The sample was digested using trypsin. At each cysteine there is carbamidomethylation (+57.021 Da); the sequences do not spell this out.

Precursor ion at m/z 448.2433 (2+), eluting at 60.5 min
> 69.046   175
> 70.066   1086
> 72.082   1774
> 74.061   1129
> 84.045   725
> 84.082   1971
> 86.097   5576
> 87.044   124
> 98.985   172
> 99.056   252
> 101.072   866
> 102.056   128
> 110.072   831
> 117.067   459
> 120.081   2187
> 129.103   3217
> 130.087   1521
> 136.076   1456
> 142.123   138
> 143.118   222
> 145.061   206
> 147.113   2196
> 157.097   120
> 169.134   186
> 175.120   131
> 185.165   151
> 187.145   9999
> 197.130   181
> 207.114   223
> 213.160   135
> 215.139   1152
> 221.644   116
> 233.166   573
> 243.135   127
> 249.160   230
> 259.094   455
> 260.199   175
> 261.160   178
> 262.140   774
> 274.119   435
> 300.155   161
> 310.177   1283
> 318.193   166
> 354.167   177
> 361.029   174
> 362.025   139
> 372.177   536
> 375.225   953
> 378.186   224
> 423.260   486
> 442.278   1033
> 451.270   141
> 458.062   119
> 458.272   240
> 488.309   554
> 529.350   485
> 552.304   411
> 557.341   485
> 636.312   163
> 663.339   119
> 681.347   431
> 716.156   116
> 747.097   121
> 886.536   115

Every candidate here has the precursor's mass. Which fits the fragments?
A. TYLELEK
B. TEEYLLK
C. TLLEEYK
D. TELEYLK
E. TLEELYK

E, namely TLEELYK. b and y ions matched: 1 for A, 2 for B, 4 for C, 4 for D and 6 for E.

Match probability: 99%
Labelled peaks:
74.061  a1
84.045  Imm-E-H2O
84.082  Imm-K-NH3
86.097  Imm-L/I
102.056  Imm-E
129.103  y1-H2O
130.087  y1-NH3
136.076  Imm-Y
147.113  y1
187.145  a2
197.130  b2-H2O
215.139  b2
243.135  int. LE
259.094  int. EE
310.177  y2
354.167  int. LEE-H2O
372.177  int. LEE
423.260  y3
552.304  y4
663.339  y5-H2O
681.347  y5